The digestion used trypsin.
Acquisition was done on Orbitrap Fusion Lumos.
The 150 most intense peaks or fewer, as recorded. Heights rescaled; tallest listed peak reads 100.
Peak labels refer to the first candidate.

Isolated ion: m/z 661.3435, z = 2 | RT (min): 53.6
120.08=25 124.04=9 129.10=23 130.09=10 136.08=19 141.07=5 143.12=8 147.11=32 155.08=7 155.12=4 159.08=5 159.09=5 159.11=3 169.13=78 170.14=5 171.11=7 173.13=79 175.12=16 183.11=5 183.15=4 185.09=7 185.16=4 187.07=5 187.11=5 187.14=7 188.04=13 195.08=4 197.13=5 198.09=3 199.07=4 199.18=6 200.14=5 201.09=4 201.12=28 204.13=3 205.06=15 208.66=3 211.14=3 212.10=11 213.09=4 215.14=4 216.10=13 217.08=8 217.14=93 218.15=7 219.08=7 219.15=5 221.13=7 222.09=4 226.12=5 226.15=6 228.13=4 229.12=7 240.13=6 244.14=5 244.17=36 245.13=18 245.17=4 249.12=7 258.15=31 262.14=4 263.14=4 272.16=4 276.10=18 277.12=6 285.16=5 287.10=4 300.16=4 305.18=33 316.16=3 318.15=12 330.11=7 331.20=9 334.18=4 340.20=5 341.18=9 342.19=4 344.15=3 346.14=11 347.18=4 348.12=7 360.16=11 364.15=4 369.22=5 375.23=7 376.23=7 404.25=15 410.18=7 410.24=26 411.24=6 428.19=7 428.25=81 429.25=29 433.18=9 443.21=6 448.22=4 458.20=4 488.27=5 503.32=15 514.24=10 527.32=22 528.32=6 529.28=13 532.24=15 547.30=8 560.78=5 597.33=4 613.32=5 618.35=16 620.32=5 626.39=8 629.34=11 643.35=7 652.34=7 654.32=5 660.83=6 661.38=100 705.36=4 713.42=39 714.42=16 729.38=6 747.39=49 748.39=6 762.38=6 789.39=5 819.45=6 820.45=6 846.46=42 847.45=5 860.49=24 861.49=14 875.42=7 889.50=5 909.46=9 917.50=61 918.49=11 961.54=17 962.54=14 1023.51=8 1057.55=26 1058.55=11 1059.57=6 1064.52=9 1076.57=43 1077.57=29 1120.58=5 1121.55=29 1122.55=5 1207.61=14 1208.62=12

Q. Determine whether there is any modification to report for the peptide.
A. Yes, oxidation on M4.

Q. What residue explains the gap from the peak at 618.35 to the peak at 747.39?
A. They sit 129.04 apart, and that matches glutamate (E) (residue mass 129.04).

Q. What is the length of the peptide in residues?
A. The peptide is 13 residues long.

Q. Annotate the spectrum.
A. y1-H2O = 129.10, y1-NH3 = 130.09, y1 = 147.11, a2 = 173.13, b2-H2O = 183.11, y2-H2O = 200.14, b2 = 201.12, b3-H2O = 240.13, b3 = 258.15, internal GM[+15.9949]A = 276.10, internal AVE = 300.16, y3 = 305.18, internal LGM[+15.9949] = 318.15, b4-CH4SO = 341.18, b4-CH4SO 13C = 342.19, y4 = 404.25, internal VEDV = 443.21, b5-H2O = 458.20, y5 = 503.32, y6 = 618.35, parent-CH4SO^2+ = 629.34, parent-H2O^2+ = 652.34, y7-H2O = 729.38, y7 = 747.39, y7 13C = 748.39, y8 = 846.46, y9 = 917.50, y9 13C = 918.49, y11 = 1121.55, y11 13C = 1122.55

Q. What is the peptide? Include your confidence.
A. SLGM[+15.9949]AVEDVVSAK (probable)
Apparently also in the isolation window: IMNTFSVVPSPK (2+, m/z 660.36): y2 = 244.17, b2 = 245.13, y3 = 331.20, y4 = 428.25, y5 = 527.32, y6 = 626.39, y7 = 713.42, y8 = 860.49, y9 = 961.54